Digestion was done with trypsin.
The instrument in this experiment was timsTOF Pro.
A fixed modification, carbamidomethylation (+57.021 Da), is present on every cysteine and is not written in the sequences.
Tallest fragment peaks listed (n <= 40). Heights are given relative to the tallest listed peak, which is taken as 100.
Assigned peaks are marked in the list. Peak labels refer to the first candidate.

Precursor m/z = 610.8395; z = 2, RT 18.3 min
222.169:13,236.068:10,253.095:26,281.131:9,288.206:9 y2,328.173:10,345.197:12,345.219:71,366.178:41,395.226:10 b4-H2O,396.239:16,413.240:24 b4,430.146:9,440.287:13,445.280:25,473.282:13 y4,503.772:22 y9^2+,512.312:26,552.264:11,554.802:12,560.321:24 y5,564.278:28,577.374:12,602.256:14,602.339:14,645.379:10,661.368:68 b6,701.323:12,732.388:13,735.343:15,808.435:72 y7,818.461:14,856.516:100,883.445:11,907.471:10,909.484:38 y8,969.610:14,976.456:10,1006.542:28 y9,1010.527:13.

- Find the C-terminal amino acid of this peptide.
  The residue is arginine (R).

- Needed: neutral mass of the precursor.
  Neutral mass: 1219.664 Da; formula: (m/z − 1.00728) × 2.

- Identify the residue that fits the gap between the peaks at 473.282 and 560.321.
  Peak-to-peak difference 87.039; matches serine (S), residue mass 87.032.

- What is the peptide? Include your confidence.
  LTPTFTSGQLR [near certain]

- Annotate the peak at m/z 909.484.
  Peak m/z 909.484 -> y8: the last 8 residues (TFTSGQLR), charge 1+.